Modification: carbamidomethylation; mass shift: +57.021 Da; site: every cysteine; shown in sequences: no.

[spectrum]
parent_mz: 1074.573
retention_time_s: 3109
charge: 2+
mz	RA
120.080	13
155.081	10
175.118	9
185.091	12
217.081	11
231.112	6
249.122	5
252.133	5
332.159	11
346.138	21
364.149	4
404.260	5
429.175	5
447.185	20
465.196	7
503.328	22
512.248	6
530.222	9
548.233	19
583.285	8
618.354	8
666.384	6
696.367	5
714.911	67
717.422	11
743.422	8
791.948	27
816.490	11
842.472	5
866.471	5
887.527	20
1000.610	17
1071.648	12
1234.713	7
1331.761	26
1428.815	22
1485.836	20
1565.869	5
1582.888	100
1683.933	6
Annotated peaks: 120.080 = imm(F), 155.081 = internal PG, 175.118 = y1, 217.081 = b2, 231.112 = internal TF-H2O, 249.122 = internal TF, 252.133 = internal PGP, 332.159 = internal PYA, 346.138 = b3-H2O, 364.149 = b3, 404.260 = y3, 447.185 = b4-H2O, 465.196 = b4, 503.328 = y4, 512.248 = internal PGPPY, 548.233 = b5-H2O, 583.285 = internal PGPPYA, 618.354 = y5, 666.384 = y12 2+, 714.911 = y13 2+, 717.422 = y6, 743.422 = y14 2+, 791.948 = y15 2+, 816.490 = y7, 842.472 = y16 2+, 887.527 = y8, 1000.610 = y9, 1071.648 = y10, 1234.713 = y11, 1331.761 = y12, 1428.815 = y13, 1485.836 = y14, 1565.869 = y15-NH3, 1582.888 = y15, 1683.933 = y16
Potential peptides:
  DTFTTPGPPYALAVVDVTKR (high, 99%)
Formula: C98H154N24O30; Calculated mass: 2147.1263 Da; Bond coverage: 17 of 19; Taxon: Homo sapiens; Residues the ladder does not order: D1-T2, T18-K19

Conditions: The origin of the sample is Homo sapiens. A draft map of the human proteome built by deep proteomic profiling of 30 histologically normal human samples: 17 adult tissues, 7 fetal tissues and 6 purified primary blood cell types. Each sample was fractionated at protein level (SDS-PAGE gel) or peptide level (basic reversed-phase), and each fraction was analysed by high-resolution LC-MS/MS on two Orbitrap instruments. Recorded for this sample: clinical group: histologically normal; time: fetal; material: heart; extract: basic reversed-phase peptide fractionation; method: basic reversed-phase fractionation, LTQ Orbitrap Elite; fraction: 26. The digestion used trypsin. Frag. method: HCD.